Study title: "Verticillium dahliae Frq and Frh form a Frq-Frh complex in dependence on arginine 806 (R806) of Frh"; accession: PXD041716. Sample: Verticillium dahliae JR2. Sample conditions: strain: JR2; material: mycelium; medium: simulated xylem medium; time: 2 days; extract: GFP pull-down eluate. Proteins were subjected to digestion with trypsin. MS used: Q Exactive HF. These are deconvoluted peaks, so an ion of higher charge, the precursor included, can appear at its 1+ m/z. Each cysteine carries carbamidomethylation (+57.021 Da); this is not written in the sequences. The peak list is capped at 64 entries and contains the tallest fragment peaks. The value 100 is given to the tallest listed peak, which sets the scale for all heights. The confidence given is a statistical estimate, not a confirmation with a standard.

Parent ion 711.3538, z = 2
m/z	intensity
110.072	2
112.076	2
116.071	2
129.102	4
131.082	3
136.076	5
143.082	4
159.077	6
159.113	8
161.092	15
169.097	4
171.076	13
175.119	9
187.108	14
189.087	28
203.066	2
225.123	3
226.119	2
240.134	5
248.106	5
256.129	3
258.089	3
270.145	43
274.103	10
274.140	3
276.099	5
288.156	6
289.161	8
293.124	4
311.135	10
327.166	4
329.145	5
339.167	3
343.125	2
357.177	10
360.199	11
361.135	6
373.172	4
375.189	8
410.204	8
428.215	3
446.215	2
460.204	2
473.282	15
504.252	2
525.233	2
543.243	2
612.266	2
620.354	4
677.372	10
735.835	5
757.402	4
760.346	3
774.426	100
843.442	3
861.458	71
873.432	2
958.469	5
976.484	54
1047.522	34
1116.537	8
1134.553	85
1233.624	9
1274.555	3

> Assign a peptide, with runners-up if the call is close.
TSVSADSPGFLANR (secure)

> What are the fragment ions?
774.426 (y7), 1134.553 (y11), 861.458 (y8), 976.484 (y9), 270.145 (b3-H2O), 1047.522 (y10), 189.087 (b2), 473.282 (y4), 161.092 (a2), 187.108 (SV internal), 171.076 (b2-H2O), 360.199 (y3), 677.372 (y6), 274.103 (SAD internal), 357.177 (b4-H2O), 1233.624 (y12), 175.119 (y1), 375.189 (b4), 1116.537 (y11-H2O), 159.113 (SV-CO internal), 289.161 (y2), 288.156 (b3), 159.077 (SA internal), 361.135 (SADS internal), 958.469 (y9-H2O), 373.172 (VSAD internal), 169.097 (SV-H2O internal), 620.354 (y5), 757.402 (y7-NH3), 843.442 (y8-H2O), 256.129 (SVS-H2O internal), 428.215 (b5-H2O), 274.140 (SVS internal), 131.082 (SA-CO internal), 203.066 (DS internal), 543.243 (b6-H2O)

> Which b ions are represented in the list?
b2, b3 and b4.

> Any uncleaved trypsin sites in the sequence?
No missed sites.